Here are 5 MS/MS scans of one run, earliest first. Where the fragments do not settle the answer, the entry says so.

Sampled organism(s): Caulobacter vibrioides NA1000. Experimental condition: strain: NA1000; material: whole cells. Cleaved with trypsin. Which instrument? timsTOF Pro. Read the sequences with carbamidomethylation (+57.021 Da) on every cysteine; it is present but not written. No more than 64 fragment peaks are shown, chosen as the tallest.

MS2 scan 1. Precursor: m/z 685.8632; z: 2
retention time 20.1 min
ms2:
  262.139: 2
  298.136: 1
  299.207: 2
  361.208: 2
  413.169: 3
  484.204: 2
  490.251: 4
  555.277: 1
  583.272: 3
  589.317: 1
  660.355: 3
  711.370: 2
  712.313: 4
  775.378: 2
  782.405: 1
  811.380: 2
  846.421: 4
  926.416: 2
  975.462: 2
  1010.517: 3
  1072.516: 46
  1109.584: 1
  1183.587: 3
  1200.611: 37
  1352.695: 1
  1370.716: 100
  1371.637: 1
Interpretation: AVKPEADAVEVDK (prob. 99%)
Observed mass: 1369.712 Da; Peptide ends: one end was not made by the enzyme
Annotated peaks:
mz,ion
262.139,y_2
299.207,b_3
361.208,y_3
413.169,int(PEAD)
484.204,int(PEADA)
490.251,y_4
583.272,int(PEADAV)
589.317,y_5
660.355,y_6
711.370,b_7
775.378,y_7
782.405,b_8
846.421,y_8
975.462,y_9
1010.517,b_10
1072.516,y_10
1109.584,b_11
1183.587,y_11-NH3
1200.611,y_11
1370.716,p

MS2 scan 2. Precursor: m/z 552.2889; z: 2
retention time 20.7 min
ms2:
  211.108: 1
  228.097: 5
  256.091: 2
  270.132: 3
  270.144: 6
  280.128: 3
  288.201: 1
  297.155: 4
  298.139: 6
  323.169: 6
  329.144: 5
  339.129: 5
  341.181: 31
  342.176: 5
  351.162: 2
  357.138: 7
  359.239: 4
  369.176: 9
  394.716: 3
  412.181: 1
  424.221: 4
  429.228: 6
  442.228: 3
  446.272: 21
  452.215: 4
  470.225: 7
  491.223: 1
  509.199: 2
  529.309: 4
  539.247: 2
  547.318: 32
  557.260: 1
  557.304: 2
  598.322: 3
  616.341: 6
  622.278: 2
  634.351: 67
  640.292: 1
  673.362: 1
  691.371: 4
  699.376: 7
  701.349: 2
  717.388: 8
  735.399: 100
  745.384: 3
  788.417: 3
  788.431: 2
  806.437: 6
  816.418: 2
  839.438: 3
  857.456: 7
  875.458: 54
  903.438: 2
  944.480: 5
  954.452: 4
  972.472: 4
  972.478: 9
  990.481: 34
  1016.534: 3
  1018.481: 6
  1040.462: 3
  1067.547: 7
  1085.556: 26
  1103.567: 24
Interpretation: LDS[-18.0106]ATSTSALR (prob. 90%)
Observed mass: 1102.563 Da
Annotated peaks:
mz,ion
211.108,b_2-H2O
256.091,int(DS[-18.0106]A)
270.144,a_3
280.128,b_3-H2O
288.201,y_2
298.139,b_3
329.144,int(S[-18.0106]ATS)
341.181,a_4
351.162,b_4-H2O
357.138,int(DS[-18.0106]AT)
359.239,y_3
369.176,b_4
394.716,y_8-H2O^2
429.228,y_9-H2O^2
442.228,a_5
446.272,y_4
452.215,b_5-H2O
470.225,b_5
529.309,y_5-H2O
539.247,b_6-H2O
547.318,y_5
557.260,b_6
616.341,y_6-H2O
634.351,y_6
640.292,b_7-H2O
717.388,y_7-H2O
735.399,y_7
788.431,y_8-H2O
806.437,y_8
875.458,y_9
972.472,y_10-H2O
990.481,y_10
1103.567,p

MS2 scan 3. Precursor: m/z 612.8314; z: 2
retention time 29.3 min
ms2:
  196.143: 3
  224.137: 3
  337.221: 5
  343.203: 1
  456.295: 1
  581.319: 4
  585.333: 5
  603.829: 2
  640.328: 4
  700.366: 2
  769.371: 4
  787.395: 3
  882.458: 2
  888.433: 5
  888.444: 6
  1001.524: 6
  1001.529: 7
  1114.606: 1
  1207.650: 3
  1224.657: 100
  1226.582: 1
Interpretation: not identified
Observed mass: 1223.648 Da

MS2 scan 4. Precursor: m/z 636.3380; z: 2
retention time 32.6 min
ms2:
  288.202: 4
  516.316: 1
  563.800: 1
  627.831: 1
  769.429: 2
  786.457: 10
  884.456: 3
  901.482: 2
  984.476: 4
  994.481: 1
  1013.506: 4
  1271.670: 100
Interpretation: GALEDGGRVELR (prob. 90%)
Observed mass: 1270.661 Da; Peptide ends: one end was not made by the enzyme
Annotated peaks:
mz,ion
288.202,y_2
516.316,y_4
563.800,y_10-NH3^2
627.831,p-NH3^2
769.429,y_7-NH3
786.457,y_7
884.456,y_8-NH3
901.482,y_8
984.476,b_10
1013.506,y_9-NH3
1271.670,p

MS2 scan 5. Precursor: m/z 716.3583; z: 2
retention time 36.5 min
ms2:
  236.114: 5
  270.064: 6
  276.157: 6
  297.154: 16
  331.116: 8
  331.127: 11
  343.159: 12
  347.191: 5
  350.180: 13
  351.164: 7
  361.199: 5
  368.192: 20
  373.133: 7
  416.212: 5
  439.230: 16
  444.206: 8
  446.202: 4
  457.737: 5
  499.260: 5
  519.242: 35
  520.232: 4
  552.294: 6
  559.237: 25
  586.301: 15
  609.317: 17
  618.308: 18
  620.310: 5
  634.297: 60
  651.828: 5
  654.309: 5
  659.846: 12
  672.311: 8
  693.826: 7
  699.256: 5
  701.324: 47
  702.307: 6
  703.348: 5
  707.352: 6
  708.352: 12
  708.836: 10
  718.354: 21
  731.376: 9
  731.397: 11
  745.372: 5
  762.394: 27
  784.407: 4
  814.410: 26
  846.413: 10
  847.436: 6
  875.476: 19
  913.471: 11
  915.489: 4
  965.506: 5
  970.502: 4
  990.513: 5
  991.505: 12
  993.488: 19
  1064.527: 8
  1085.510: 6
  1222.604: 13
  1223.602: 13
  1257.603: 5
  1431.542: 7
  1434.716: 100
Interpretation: QVS[-18.0106]AAFDIVGDAEK (prob. 55%)
Observed mass: 1430.702 Da
Annotated peaks:
mz,ion
276.157,y_2
297.154,b_3
343.159,int(VGDA)
347.191,y_3
350.180,b_4-H2O
351.164,b_4-NH3
368.192,b_4
373.133,int(GDAE)
439.230,b_5
444.206,y_4-H2O
519.242,y_5
586.301,b_6
618.308,y_6
701.324,b_7
707.352,p-H2O^2
731.397,y_7
814.410,b_8
846.413,y_8
913.471,b_9
970.502,b_10
993.488,y_9
1064.527,y_10
1085.510,b_11